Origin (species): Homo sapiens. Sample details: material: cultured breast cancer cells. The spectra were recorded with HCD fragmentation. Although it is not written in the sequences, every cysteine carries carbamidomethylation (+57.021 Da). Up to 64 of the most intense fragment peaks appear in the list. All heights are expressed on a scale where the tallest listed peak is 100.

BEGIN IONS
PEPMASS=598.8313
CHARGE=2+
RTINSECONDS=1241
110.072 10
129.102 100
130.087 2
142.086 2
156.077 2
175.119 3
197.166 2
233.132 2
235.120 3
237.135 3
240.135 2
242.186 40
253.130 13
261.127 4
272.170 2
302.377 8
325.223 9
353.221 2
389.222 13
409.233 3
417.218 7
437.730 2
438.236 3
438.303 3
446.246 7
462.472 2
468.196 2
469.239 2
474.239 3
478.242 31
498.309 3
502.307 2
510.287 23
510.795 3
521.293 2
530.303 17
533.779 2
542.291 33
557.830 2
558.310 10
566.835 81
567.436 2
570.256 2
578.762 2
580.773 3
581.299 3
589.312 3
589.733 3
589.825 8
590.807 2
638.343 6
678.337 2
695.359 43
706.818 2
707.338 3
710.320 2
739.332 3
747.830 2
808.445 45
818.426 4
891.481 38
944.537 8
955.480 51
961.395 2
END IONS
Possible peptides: {"LKM[Oxidation]LGQTRPH": "99%"}
Molecular formula: C51H89N17O14S; Calculated mass: 1195.6496 Da; Precursor mass error: -1.3 ppm; Organism: Homo sapiens; Observed mass: 1195.648 Da
Marked peaks:
156.077  y(1)+
253.130  y(2)+
409.233  y(3)+
638.343  y(5)+
695.359  y(6)+
808.445  y(7)+
955.480  y(8)+
478.242  y(8)++
542.291  y(9)++
242.186  b(2)+
389.222  b(3)+
502.307  b(4)+
944.537  b(8)+
521.293  b(9)++
235.120  y(2)-H2O+
678.337  y(6)-NH3+
891.481  y(8)-CH4SO+
446.246  y(8)-CH4SO++
469.239  y(8)-H2O++
533.779  y(9)-NH3++
325.223  b(3)-CH4SO+
566.835  p-CH4SO++
589.825  p-H2O++
233.132  internal M[Oxidation]L-CO
261.127  internal M[Oxidation]L
110.072  imm H